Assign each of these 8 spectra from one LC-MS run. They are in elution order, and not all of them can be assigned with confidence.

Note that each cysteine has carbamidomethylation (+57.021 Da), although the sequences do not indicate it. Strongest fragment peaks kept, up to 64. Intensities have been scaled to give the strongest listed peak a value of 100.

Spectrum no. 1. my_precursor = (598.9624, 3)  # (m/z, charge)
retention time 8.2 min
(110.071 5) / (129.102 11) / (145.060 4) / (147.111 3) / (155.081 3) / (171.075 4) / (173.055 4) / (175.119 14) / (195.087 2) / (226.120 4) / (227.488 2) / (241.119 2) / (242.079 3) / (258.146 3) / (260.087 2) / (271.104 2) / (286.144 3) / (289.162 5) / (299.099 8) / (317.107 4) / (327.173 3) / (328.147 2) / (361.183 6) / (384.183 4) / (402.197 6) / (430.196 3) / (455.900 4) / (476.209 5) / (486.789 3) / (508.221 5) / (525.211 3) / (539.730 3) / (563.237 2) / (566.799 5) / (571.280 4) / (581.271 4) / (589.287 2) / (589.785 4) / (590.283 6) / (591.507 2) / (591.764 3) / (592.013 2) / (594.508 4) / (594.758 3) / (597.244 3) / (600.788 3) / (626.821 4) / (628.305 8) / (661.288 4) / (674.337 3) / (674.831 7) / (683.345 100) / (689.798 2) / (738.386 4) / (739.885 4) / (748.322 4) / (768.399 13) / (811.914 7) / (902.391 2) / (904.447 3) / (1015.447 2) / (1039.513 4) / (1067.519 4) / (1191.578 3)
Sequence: GDSGLP[Oxidation]GRP[Oxidation]GP[Oxidation]KGPP[Oxidation]GER (70%); or GDSGLP[Oxidation]GRP[Oxidation]GP[Oxidation]KGP[Oxidation]PGER (5%)
Same sequence; the site is what is uncertain.
Neutral mass: 1793.865 Da
Peak labels (top candidate): [(683.345, "y13++"), (175.119, "y1"), (768.399, "y15++"), (299.099, "b4-H2O"), (628.305, "y6"), (674.831, "y13-NH3++"), (811.914, "y16++"), (402.197, "a5"), (361.183, "y3"), (571.280, "y5"), (317.107, "b4"), (173.055, "b2"), (171.075, "internal P[Oxidation]G"), (738.386, "y7-H2O"), (739.885, "y14++"), (145.060, "a2"), (626.821, "y12++"), (1039.513, "y10"), (674.337, "y13-H2O++"), (286.144, "y5++"), (242.079, "b3-H2O"), (155.081, "internal GP"), (430.196, "b5"), (258.146, "internal SGL"), (260.087, "b3")]

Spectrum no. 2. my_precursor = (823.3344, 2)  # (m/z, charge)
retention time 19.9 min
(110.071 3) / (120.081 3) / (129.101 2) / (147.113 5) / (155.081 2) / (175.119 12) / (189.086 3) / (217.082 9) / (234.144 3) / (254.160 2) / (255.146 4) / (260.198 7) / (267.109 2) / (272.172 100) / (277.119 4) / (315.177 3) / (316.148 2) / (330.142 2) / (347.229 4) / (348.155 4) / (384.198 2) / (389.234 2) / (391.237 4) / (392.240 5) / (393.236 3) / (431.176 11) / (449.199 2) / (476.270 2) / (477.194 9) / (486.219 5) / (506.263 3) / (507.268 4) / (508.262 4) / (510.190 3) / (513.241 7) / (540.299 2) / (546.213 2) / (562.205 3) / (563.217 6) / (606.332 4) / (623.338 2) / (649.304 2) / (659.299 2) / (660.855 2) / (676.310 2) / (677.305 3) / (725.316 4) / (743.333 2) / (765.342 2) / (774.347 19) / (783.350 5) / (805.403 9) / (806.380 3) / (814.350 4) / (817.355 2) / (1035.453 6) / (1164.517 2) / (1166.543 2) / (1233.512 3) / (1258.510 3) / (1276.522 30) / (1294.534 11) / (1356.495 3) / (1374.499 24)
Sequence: ASRS[Phospho]EPDLYCDPR (95%)
Calculated monoisotopic mass: 1644.6603 Da
Matched intensity: 54%
Bonds covered: 4 of 12
Neutral mass: 1644.654 Da
Order not shown by the fragments: A1-R3, S4-E5, P6-D11
Peak labels: [(272.172, "y2"), (1276.522, "b11-H3PO4"), (1374.499, "b11"), (774.347, "precursor-H3PO4++"), (175.119, "y1"), (513.241, "b5-H3PO4"), (1035.453, "y8"), (725.316, "b7-H3PO4"), (255.146, "y2-NH3"), (1356.495, "b11-H2O"), (315.177, "b3"), (1233.512, "y10-H3PO4"), (384.198, "b4-H3PO4"), (254.160, "y2-H2O")]

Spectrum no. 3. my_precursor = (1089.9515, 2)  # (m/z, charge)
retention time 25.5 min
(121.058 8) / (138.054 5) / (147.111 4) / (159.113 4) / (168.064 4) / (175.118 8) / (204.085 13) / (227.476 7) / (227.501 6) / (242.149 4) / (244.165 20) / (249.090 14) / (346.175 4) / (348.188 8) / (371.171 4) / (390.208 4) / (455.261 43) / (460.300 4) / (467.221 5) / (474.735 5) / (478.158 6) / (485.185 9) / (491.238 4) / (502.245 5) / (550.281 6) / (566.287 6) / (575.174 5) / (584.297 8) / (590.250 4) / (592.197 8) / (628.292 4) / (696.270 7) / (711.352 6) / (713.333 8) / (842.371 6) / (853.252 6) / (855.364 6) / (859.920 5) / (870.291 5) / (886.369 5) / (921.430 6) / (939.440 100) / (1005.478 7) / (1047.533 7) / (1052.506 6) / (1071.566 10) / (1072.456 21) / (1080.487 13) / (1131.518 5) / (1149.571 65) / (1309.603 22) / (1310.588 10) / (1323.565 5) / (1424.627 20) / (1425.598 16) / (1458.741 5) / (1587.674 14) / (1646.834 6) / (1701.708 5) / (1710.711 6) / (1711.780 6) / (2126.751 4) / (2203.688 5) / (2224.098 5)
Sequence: M[Oxidation]TN[Deamidated]NNYDCPLPEEEPNPK (65%); or M[Oxidation]TNN[Deamidated]NYDCPLPEEEPNPK (35%)
Same sequence; the site is what is uncertain.
Neutral mass: 2177.888 Da
Peak labels (top candidate): [(939.440, "y8"), (1149.571, "y10"), (455.261, "y4"), (1309.603, "y11"), (244.165, "y2"), (1424.627, "y12"), (249.090, "b2"), (1587.674, "y13"), (485.185, "internal PEEE"), (592.197, "b5"), (584.297, "y5"), (713.333, "y6"), (842.371, "y14-H2O++"), (921.430, "y8-H2O"), (566.287, "y5-H2O"), (1052.506, "y9"), (478.158, "b4"), (853.252, "b7-NH3"), (870.291, "b7"), (575.174, "b5-NH3"), (1701.708, "y14"), (371.171, "internal CPL"), (147.111, "y1")]

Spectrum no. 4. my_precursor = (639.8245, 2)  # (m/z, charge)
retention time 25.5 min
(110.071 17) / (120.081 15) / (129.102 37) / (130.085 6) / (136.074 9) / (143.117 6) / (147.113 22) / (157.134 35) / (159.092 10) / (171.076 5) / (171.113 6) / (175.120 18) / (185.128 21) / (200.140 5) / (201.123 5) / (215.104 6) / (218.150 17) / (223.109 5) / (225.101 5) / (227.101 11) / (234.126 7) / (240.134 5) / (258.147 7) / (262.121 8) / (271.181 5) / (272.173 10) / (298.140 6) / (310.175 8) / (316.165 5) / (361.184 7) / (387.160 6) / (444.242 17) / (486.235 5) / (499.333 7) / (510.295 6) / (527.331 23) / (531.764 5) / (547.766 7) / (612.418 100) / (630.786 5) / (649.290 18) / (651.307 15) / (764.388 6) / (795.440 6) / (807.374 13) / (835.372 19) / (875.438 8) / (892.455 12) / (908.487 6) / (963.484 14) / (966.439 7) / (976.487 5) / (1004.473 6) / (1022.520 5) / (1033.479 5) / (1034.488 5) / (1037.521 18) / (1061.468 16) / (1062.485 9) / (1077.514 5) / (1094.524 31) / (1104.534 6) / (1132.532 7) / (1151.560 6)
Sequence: AIMAQLPQEQK with a sodium ion in place of a proton (+21.982 Da); the site is not settled (90%)
Neutral mass: 1277.634 Da
Peak labels: [(129.102, "y1-H2O"), (157.134, "a2"), (1094.524, "y9"), (147.113, "y1"), (185.128, "b2"), (651.307, "y5"), (963.484, "y8"), (892.455, "y7"), (1132.532, "b10"), (258.147, "y2-NH3"), (547.766, "y9++"), (1004.473, "b9"), (764.388, "y6"), (130.085, "y1-NH3"), (1077.514, "y9-NH3"), (316.165, "b3"), (976.487, "a9")]

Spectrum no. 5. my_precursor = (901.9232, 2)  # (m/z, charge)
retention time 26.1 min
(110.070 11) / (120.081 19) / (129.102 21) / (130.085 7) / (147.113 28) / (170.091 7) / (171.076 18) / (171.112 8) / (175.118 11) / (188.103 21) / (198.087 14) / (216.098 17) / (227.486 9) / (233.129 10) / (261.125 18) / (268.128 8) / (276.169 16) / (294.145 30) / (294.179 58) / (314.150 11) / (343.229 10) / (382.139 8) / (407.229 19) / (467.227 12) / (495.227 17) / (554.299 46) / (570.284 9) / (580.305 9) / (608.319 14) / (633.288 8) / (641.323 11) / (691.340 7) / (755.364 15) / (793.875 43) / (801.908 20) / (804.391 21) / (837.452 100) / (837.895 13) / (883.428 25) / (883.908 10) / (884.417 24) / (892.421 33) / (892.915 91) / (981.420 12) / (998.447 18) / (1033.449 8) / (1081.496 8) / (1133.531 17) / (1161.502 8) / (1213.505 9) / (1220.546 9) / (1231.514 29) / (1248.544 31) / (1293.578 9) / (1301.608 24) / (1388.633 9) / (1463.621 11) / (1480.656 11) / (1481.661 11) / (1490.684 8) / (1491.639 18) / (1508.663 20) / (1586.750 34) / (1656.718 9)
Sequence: QSPTSPERDYSPYFK via the M+1 peak (99%)
Calculated monoisotopic mass: 1800.8319 Da
Matched intensity: 61%
Bonds covered: 9 of 14
Neutral mass: 1801.832 Da (M+1 peak)
Order not shown by the fragments: Q1-S2, P3-T4, P6-R8, P12-Y13
Peak labels: [(892.915, "precursor-NH3++"), (294.179, "y2"), (554.299, "y4"), (793.875, "y13++"), (1586.750, "y13"), (892.421, "precursor-H2O++"), (1248.544, "b11"), (1231.514, "b11-NH3"), (147.113, "y1"), (883.428, "b8"), (1301.608, "y10"), (804.391, "y6"), (188.103, "a2"), (129.102, "y1-H2O"), (1508.663, "b13"), (120.081, "imm F"), (261.125, "internal PY"), (1491.639, "b13-NH3"), (998.447, "b9"), (216.098, "b2"), (276.169, "y2-H2O"), (198.087, "b2-H2O"), (981.420, "b9-NH3"), (641.323, "y5"), (1481.661, "a13 M+1"), (1480.656, "a13"), (233.129, "internal PY-CO"), (1388.633, "y11"), (1220.546, "a11"), (1490.684, "b13-H2O"), (1161.502, "b10"), (130.085, "y1-NH3")]

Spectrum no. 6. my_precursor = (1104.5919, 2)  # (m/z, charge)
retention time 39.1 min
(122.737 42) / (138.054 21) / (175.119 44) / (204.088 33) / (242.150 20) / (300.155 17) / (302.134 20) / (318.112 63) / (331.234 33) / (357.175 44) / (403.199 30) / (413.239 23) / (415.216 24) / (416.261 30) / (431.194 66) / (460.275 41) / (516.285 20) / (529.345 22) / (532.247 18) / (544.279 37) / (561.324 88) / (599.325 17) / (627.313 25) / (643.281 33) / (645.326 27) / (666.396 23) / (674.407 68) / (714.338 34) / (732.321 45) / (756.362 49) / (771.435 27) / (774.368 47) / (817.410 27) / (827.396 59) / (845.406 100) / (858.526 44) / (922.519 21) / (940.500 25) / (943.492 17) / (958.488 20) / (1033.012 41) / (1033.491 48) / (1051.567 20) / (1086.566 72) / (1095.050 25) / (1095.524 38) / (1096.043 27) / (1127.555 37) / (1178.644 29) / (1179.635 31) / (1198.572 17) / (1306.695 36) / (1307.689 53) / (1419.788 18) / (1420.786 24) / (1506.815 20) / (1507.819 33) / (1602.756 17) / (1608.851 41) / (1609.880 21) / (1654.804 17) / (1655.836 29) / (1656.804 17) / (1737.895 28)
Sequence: IQDLETSLQQQ[Deamidated]QQHLQLR via the M+1 peak (60%); or IQDLETSLQQQQQHLQLR via the M+2 peak (20%); or IQDLETSLQ[Deamidated]QQQQHLQLR via the M+1 peak (5%)
The 1 Da shift has two readings: isotope or deamidation.
Neutral mass: 2207.169 Da (M+1 peak)
Peak labels (top candidate): [(1307.689, "y10"), (357.175, "b3"), (175.119, "y1"), (1608.851, "y13"), (1507.819, "y12"), (1179.635, "y9"), (416.261, "y3"), (1737.895, "y14"), (1095.050, "precursor-H2O++"), (1420.786, "y11"), (666.396, "y5"), (529.345, "y4"), (922.519, "y7"), (242.150, "b2"), (1051.567, "y8")]

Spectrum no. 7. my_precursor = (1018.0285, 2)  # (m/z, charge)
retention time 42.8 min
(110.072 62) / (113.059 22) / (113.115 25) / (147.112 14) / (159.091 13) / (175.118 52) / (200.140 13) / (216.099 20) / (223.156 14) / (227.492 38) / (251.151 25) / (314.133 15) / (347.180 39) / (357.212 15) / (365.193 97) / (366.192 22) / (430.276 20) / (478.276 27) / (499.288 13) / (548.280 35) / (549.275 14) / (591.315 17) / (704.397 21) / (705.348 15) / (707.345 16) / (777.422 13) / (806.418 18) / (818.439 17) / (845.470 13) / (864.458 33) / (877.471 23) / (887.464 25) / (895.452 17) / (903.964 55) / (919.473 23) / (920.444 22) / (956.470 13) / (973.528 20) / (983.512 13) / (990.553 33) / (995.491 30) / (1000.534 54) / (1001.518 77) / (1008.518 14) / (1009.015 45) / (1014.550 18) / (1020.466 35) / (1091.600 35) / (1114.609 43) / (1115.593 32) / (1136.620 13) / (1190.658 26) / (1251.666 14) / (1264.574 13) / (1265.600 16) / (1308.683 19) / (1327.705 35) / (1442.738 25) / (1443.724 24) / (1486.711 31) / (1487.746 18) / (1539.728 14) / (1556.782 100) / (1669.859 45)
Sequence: NIHINDNVLHSAFEVGVR via the M+1 peak (99%)
Calculated monoisotopic mass: 2033.0443 Da
Matched intensity: 51%
Bonds covered: 11 of 17
Neutral mass: 2034.042 Da (M+1 peak)
Order not shown by the fragments: N1-I2, N7-V8, A12-E14, V15-V17
Peak labels: [(1556.782, "y14"), (365.193, "b3"), (1001.518, "y9"), (110.072, "imm H"), (903.964, "y16++"), (175.118, "y1"), (1009.015, "precursor-NH3++"), (1669.859, "y15"), (1114.609, "y10"), (347.180, "b3-H2O"), (1327.705, "y12"), (864.458, "y8"), (478.276, "b4"), (251.151, "internal IH"), (1442.738, "y13"), (920.444, "b8"), (430.276, "y4"), (895.452, "y16-NH3++"), (707.345, "b6"), (223.156, "internal IH-CO"), (1008.518, "precursor-H2O++"), (983.512, "y9-H2O"), (200.140, "a2"), (777.422, "y7")]

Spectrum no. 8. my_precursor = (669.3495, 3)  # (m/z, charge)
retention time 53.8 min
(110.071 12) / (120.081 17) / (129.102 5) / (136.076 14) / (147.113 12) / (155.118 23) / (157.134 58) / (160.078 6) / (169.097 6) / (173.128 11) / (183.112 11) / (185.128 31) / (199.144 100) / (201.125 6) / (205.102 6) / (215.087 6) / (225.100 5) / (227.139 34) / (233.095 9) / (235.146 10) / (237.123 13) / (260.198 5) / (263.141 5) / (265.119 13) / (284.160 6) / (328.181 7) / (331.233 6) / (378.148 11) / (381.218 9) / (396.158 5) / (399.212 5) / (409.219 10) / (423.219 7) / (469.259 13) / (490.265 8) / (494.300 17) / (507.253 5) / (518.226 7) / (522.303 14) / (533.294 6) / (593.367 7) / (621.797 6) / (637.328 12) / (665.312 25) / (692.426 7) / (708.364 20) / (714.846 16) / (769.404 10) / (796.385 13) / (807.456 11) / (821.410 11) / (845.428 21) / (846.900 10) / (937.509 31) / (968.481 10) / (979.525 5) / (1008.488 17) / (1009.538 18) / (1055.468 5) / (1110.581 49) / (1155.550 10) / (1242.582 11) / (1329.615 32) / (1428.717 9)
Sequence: LASHLPSDFTPAVHASLDK (90%)
Calculated monoisotopic mass: 2005.0269 Da
Matched intensity: 25%
Bonds covered: 8 of 18
Neutral mass: 2005.027 Da
Order not shown by the fragments: L1-A2, S3-H4, P6-D8, P11-H14, A15-D18
Peak labels: [(157.134, "a2"), (185.128, "b2"), (937.509, "y9"), (120.081, "imm F"), (522.303, "b5"), (469.259, "y9++"), (110.071, "imm H"), (147.113, "y1"), (821.410, "b8"), (409.219, "b4"), (968.481, "b9"), (533.294, "y5"), (129.102, "y1-H2O")]

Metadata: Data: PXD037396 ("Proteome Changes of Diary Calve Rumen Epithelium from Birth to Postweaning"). Sample organism: Bos taurus. The study follows how the rumen epithelium of dairy calves changes in protein make-up from birth to after weaning. Male Holstein calves were sampled at day 0, 30, 60 and 90 of age, five per age. Their rumen epithelium was profiled by label-free shotgun proteomics. Cleavage enzyme: trypsin. Spectra from Q Exactive HF, fragmentation method HCD.